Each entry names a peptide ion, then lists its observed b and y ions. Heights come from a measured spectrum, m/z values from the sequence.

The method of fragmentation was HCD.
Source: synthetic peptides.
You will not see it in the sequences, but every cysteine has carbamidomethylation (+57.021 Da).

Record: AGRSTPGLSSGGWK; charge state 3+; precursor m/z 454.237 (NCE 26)
129.066 ; intensité 166 "b2"
147.113 ; intensité 431 "y1"
237.127 ; intensité 113 "b5++"
267.637 ; intensité 349 "y5++"
285.167 ; intensité 113 "b3"
285.653 ; intensité 669 "b6++"
311.153 ; intensité 694 "y6++"
314.164 ; intensité 1348 "b7++"
333.192 ; intensité 366 "y2"
367.695 ; intensité 140 "y7++"
370.706 ; intensité 1688 "b8++"
372.199 ; intensité 111 "b4"
390.214 ; intensité 549 "y3"
396.206 ; intensité 137 "y8++"
414.222 ; intensité 816 "b9++"
444.732 ; intensité 1610 "y9++"
447.235 ; intensité 2798 "y4"
457.738 ; intensité 30 "b10++"
473.247 ; intensité 3003 "b5"
534.267 ; intensité 4482 "y5"
621.299 ; intensité 10000 "y6"
627.321 ; intensité 9531 "b7"
645.333 ; intensité 209 "y13++"
734.383 ; intensité 1052 "y7"
740.405 ; intensité 2568 "b8"
791.405 ; intensité 2002 "y8"
827.437 ; intensité 264 "b9"
888.457 ; intensité 287 "y9"

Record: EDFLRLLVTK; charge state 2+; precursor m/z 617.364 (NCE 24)
147.113 ; intensité 2590 "y1"
248.160 ; intensité 6528 "y2"
347.229 ; intensité 977 "y3"
495.329 ; intensité 7549 "y8++"
552.842 ; intensité 782 "y9++"
887.499 ; intensité 2391 "b7"
986.567 ; intensité 10000 "b8"
1087.615 ; intensité 3804 "b9"

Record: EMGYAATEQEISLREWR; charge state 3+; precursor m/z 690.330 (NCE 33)
175.119 ; intensité 934 "y1"
261.090 ; intensité 700 "b2"
318.112 ; intensité 533 "b3"
361.198 ; intensité 2598 "y2"
480.275 ; intensité 531 "y7++"
490.241 ; intensité 229 "y3"
544.796 ; intensité 498 "y8++"
608.825 ; intensité 1243 "y9++"
673.347 ; intensité 1271 "y10++"
723.870 ; intensité 4285 "y11++"
759.389 ; intensité 8174 "y12++"
794.908 ; intensité 10000 "y13++"
876.439 ; intensité 1781 "y14++"
904.950 ; intensité 7354 "y15++"
970.470 ; intensité 280 "y16++"

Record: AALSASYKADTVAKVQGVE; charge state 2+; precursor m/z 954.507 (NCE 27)
143.081 ; intensité 925 "b2"
148.060 ; intensité 1388 "y1"
247.129 ; intensité 1198 "y2"
256.166 ; intensité 2896 "b3"
343.198 ; intensité 2458 "b4"
432.209 ; intensité 8442 "y4"
501.267 ; intensité 2527 "b6"
531.277 ; intensité 2820 "y5"
659.372 ; intensité 5645 "y6"
664.330 ; intensité 1785 "b7"
689.372 ; intensité 1053 "b14++"
704.378 ; intensité 1056 "y13++"
730.409 ; intensité 6987 "y7"
738.906 ; intensité 5903 "b15++"
783.412 ; intensité 786 "y15++"
792.425 ; intensité 1368 "b8"
802.936 ; intensité 10000 "b16++"
826.928 ; intensité 2737 "y16++"
829.478 ; intensité 1333 "y8"
831.446 ; intensité 2957 "b17++"
863.462 ; intensité 4666 "b9"
880.981 ; intensité 7749 "b18++"
883.470 ; intensité 3567 "y17++"
930.525 ; intensité 2002 "y9"
978.489 ; intensité 4373 "b10"
1045.552 ; intensité 2629 "y10"
1079.537 ; intensité 2129 "b11"
1116.589 ; intensité 5479 "y11"
1178.605 ; intensité 5986 "b12"
1244.684 ; intensité 3884 "y12"
1249.642 ; intensité 6455 "b13"
1377.737 ; intensité 3591 "b14"
1407.748 ; intensité 1575 "y13"
1476.806 ; intensité 3748 "b15"
1494.780 ; intensité 2280 "y14"

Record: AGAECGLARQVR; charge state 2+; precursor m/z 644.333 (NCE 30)
129.066 ; intensité 726 "b2"
175.119 ; intensité 7930 "y1"
200.103 ; intensité 2255 "b3"
329.146 ; intensité 776 "b4"
400.248 ; intensité 777 "y7++"
402.246 ; intensité 1597 "y3"
480.264 ; intensité 10000 "y8++"
489.176 ; intensité 561 "b5"
507.743 ; intensité 803 "b10++"
544.785 ; intensité 536 "y9++"
546.198 ; intensité 484 "b6"
580.304 ; intensité 629 "y10++"
608.814 ; intensité 651 "y11++"
659.282 ; intensité 831 "b7"
886.420 ; intensité 2129 "b9"
1014.479 ; intensité 1594 "b10"
1113.547 ; intensité 4766 "b11"

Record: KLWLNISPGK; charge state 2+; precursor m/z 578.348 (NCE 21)
147.113 ; intensité 884 "y1"
204.134 ; intensité 365 "y2"
242.186 ; intensité 3365 "b2"
301.187 ; intensité 8770 "y3"
388.219 ; intensité 3646 "y4"
428.258 ; intensité 1834 "b7++"
428.266 ; intensité 1834 "b3"
457.758 ; intensité 719 "y8++"
501.303 ; intensité 379 "y5"
514.300 ; intensité 697 "y9++"
541.350 ; intensité 1293 "b4"
615.346 ; intensité 3223 "y6"
728.430 ; intensité 2997 "y7"
768.477 ; intensité 1994 "b6"
855.509 ; intensité 5594 "b7"
914.509 ; intensité 10000 "y8"
952.561 ; intensité 359 "b8"
1009.583 ; intensité 600 "b9"
1027.594 ; intensité 8448 "y9"

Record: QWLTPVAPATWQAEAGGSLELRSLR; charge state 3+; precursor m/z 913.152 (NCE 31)
175.119 ; intensité 273 "y1"
315.145 ; intensité 1576 "b2"
375.235 ; intensité 97 "y3"
428.229 ; intensité 1371 "b3"
529.277 ; intensité 471 "b4"
579.833 ; intensité 132 "y11++"
644.420 ; intensité 235 "y5"
679.873 ; intensité 87 "y13++"
743.902 ; intensité 110 "y14++"
836.942 ; intensité 246 "y15++"
887.466 ; intensité 117 "y16++"
971.511 ; intensité 3218 "y18++"
1007.029 ; intensité 1713 "y19++"
1056.563 ; intensité 558 "y20++"
1105.090 ; intensité 10000 "y21++"
1155.614 ; intensité 3105 "y22++"
1158.659 ; intensité 121 "y11"
1212.156 ; intensité 2786 "y23++"

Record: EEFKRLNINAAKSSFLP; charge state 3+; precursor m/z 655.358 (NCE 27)
116.071 ; intensité 8467 "y1"
229.155 ; intensité 1312 "y2"
259.092 ; intensité 412 "b2"
459.246 ; intensité 127 "b7++"
515.788 ; intensité 159 "b8++"
524.295 ; intensité 154 "y10++"
550.287 ; intensité 174 "y5"
572.809 ; intensité 231 "b9++"
608.328 ; intensité 1646 "b10++"
643.846 ; intensité 491 "b11++"
707.894 ; intensité 1562 "b12++"
749.419 ; intensité 206 "y7"
751.410 ; intensité 871 "b13++"
779.957 ; intensité 148 "y14++"
794.926 ; intensité 431 "b14++"
820.456 ; intensité 296 "y8"
853.491 ; intensité 544 "y15++"
868.460 ; intensité 2278 "b15++"
917.484 ; intensité 154 "b7"
925.002 ; intensité 10000 "b16++"
934.499 ; intensité 296 "y9"
1030.568 ; intensité 189 "b8"
1286.685 ; intensité 441 "b11"